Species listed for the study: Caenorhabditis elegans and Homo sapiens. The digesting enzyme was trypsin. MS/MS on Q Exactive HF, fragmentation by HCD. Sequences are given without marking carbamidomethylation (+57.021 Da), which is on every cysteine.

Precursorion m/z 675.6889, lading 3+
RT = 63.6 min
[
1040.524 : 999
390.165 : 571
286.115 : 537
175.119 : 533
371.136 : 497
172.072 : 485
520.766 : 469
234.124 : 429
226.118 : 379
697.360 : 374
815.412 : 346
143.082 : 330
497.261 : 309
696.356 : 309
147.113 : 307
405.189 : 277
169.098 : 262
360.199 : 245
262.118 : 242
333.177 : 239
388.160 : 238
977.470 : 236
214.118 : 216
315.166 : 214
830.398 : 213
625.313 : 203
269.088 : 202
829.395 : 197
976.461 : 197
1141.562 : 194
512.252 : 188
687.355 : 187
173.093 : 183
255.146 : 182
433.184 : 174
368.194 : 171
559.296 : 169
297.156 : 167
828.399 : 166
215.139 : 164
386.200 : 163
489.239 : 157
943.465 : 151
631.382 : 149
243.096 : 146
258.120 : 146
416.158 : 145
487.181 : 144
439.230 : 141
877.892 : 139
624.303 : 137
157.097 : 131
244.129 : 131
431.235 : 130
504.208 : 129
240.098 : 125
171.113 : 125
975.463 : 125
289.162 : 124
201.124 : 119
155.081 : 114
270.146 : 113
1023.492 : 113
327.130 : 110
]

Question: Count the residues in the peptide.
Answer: Peptide length = 19 residues.

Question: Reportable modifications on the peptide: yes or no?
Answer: None.

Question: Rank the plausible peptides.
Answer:
1. AAATAAVNTLTPQQQQQQR, probability 0.99

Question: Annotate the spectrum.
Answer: y8 = 1040.52, y1 = 175.12, y8++ = 520.77, internal-AAT-H2O = 226.12, y6 = 815.41, b2 = 143.08, b3 = 214.12, b4 = 315.17, y9 = 1141.56, y8-NH3++ = 512.25, y5 = 687.36, b5-H2O = 368.19, y4 = 559.30, b4-H2O = 297.16, b5 = 386.20, y7 = 943.47, b6-H2O = 439.23, internal-AAT = 244.13, y3 = 431.24, y8-NH3 = 1023.49